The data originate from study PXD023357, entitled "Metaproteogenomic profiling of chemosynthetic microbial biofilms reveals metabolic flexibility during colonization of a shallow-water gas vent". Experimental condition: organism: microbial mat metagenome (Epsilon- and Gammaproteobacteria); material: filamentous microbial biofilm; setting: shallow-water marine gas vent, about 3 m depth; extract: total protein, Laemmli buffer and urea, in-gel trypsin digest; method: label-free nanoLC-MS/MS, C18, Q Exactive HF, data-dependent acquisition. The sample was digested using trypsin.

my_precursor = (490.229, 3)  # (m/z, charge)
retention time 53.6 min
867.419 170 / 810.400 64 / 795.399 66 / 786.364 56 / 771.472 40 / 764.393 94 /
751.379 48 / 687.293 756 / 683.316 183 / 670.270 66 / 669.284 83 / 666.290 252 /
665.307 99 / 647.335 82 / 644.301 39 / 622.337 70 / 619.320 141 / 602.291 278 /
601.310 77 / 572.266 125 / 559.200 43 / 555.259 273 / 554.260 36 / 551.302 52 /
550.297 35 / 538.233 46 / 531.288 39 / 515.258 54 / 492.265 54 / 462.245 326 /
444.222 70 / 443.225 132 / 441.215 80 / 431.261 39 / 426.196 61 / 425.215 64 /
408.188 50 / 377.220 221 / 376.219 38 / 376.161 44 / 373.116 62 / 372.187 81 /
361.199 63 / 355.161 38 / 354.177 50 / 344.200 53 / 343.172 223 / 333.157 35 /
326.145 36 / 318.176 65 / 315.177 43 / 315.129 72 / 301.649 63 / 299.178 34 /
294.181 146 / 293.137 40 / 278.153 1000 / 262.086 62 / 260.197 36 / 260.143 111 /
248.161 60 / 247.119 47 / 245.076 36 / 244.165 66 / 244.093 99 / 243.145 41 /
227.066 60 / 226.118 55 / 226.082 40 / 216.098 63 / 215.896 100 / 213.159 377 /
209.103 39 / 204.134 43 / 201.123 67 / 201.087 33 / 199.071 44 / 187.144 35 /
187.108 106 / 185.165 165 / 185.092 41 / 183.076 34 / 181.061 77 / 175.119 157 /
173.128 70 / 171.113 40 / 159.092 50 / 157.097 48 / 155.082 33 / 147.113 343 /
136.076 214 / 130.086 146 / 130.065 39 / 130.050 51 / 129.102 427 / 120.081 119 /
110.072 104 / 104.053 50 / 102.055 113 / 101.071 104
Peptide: KNEAEDVQNM(ox)FK (very high)
Chemical formula: C61H97N17O23S
Intensity explained: 41%
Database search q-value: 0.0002
Neutral mass: 1467.665 Da
Matched peaks:
101.07,imm Q
102.06,imm E
104.05,imm M
120.08,imm F
129.10,y1-18
130.09,y1-17
147.11,y1
226.12,b2-17
243.15,b2
294.18,y2
315.13,internal NEA
354.18,b3-18
355.16,b3-17
372.19,b3
377.22,y3-64
425.22,b4-18
426.20,b4-17
441.22,y3
443.23,b4
538.23,y4-17
554.26,b5-18
555.26,y4
572.27,b5
619.32,y5-64
666.29,y5-17
669.28,b6-18
670.27,b6-17
683.32,y5
687.29,b6
786.36,b7